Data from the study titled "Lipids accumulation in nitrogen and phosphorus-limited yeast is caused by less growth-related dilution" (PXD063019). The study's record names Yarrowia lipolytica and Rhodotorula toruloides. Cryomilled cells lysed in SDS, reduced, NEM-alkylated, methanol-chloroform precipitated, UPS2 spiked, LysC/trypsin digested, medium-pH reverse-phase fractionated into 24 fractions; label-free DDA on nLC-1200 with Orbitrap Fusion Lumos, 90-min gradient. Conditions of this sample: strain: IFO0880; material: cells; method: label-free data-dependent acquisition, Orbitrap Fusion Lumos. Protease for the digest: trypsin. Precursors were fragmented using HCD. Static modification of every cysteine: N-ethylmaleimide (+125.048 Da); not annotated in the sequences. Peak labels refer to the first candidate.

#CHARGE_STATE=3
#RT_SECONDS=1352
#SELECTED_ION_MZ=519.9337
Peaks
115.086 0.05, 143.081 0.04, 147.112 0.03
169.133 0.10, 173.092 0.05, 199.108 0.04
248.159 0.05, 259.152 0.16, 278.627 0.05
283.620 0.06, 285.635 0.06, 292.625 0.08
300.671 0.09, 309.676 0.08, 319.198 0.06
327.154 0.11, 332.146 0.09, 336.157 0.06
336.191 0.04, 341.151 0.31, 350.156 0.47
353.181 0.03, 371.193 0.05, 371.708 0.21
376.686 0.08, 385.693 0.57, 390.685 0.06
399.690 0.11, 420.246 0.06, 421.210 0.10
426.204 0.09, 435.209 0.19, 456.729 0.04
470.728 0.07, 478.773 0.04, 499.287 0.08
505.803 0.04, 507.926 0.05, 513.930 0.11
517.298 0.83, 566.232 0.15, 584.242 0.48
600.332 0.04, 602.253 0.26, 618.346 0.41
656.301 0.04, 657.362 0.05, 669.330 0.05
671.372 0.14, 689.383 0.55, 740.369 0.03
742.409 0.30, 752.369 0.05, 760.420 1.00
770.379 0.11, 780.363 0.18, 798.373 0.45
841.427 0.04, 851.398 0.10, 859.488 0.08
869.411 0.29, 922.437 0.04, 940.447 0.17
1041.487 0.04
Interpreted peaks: 147.112 -> y1 +K, 248.159 -> y2 +T, 319.198 -> y3 +A, 420.246 -> y4 +T, 517.298 -> y5 +P, 259.152 -> y5++, 618.346 -> y6 +T, 309.676 -> y6++, 689.383 -> y7 +A, 760.420 -> y8 +A, 859.488 -> y9 +V, 478.773 -> y10++ +P, 657.362 -> y14++, 602.253 -> b6, 350.156 -> b7++ +P, 798.373 -> b8 +V, 399.690 -> b8++, 869.411 -> b9 +A, 435.209 -> b9++, 940.447 -> b10 +A, 470.728 -> b10++, 1041.487 -> b11 +T, 499.287 -> y5-H2O, 600.332 -> y6-H2O, 300.671 -> y6-H2O++, 671.372 -> y7-H2O, 336.191 -> y7-H2O++, 742.409 -> y8-H2O, 371.708 -> y8-H2O++, 584.242 -> b6-H2O, 292.625 -> b6-H2O++, 341.151 -> b7-H2O++, 780.363 -> b8-H2O, 390.685 -> b8-H2O++, 851.398 -> b9-H2O, 426.204 -> b9-H2O++, 922.437 -> b10-H2O, 770.379 -> a8, 513.930 -> precursor-H2O+++, 115.086 -> int. AA-CO, 143.081 -> int. AA, 173.092 -> int. AT, 199.108 -> int. TP, 371.193 -> int. ATPT
Match: EDGRGSPVAATPTATK
Reliability: high, 99%
Formula: C64H108N20O25; Calculated monoisotopic mass: 1556.7794 Da; Error: -0.1 ppm; Backbone bonds with an ion: 11 of 15; Stretches of unproven order: E1-D2, G3-S6